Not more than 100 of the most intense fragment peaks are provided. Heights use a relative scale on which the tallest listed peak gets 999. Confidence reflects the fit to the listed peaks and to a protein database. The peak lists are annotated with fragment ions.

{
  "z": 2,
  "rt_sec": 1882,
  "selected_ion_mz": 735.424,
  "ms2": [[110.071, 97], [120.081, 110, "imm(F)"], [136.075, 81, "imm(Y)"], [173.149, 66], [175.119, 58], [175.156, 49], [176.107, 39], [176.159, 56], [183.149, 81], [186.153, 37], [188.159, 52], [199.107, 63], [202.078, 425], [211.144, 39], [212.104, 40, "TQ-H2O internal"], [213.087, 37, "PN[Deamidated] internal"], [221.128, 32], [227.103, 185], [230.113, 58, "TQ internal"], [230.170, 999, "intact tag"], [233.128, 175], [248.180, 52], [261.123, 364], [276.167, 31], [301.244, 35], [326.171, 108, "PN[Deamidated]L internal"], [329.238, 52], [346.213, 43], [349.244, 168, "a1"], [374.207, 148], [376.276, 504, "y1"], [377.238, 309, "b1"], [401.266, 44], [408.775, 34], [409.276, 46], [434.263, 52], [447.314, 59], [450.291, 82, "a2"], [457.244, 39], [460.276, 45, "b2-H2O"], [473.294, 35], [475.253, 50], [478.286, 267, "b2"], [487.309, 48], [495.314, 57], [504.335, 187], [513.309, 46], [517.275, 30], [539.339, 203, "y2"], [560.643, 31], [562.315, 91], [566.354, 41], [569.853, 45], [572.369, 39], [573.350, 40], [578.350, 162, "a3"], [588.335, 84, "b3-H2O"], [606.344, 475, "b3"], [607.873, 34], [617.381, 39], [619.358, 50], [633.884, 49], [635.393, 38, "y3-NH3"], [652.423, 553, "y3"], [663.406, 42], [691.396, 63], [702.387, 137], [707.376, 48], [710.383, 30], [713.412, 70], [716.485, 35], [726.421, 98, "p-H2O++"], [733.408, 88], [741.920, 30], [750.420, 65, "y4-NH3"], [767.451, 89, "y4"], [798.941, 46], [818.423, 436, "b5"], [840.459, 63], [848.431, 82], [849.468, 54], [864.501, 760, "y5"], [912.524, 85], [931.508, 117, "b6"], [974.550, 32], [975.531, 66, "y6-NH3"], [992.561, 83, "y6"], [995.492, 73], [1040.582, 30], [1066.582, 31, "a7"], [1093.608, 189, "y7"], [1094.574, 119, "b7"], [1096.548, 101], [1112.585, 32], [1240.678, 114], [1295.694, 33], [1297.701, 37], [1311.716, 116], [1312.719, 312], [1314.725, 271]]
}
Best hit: [TMT6plex]-FTQPN[Deamidated]LYK[TMT6plex]
Certainty: near certain, 99%
Alternatives: none found
Mods: a TMT 6/10/11-plex tag on the N-terminus, deamidation on N5 and a TMT 6/10/11-plex tag on K8
Molecular formula: C64[13C]8H110N12[15N]2O18
Calculated mass: 1468.8332 Da
Explained intensity: 54%
Bond coverage: 7 of 7
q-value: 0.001
Observed mass: 1468.833 Da
Residues the ladder does not order: none

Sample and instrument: The sample comes from Chryseobacterium sp. P567. Digestion: trypsin. Setup: Orbitrap Exploris 480, HCD.